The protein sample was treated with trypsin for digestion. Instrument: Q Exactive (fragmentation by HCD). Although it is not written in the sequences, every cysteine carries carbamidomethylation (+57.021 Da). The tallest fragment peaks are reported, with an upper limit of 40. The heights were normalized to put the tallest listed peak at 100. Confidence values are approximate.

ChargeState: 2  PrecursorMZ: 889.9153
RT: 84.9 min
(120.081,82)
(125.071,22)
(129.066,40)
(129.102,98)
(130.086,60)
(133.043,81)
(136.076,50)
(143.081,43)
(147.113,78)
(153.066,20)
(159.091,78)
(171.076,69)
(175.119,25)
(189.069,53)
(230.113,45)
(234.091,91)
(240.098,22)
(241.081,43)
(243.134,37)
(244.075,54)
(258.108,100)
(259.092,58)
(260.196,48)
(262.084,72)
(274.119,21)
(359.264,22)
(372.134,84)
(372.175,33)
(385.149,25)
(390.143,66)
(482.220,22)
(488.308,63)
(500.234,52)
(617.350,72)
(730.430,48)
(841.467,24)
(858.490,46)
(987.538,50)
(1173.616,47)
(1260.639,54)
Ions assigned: y1 147.113 | y2 260.196 | y3 359.264 | y4 488.308 | y5 617.350 | y6 730.430 | y7 858.490 | y8 987.538 | y9 1173.616 | y10 1260.639 | b2 262.084 | b3 390.143 | y1-H2O 129.102 | y1-NH3 130.086 | y7-NH3 841.467 | b2-H2O 244.075 | b3-H2O 372.134 | a1 133.043 | a2 234.091 | TQ internal 230.113 | QE-H2O internal 240.098 | EE-H2O internal 241.081 | LE internal 243.134 | QE internal 258.108 | EE internal 259.092 | SW internal 274.119 | LEE internal 372.175 | EQLE internal 500.234 | imm. W 159.091
Ranking:
1. CTQESWEQLEEVLK (0.99)
Modified residues: only the fixed ones; Formula: C76H119N19O28S; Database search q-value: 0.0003; Measured neutral mass: 1777.816 Da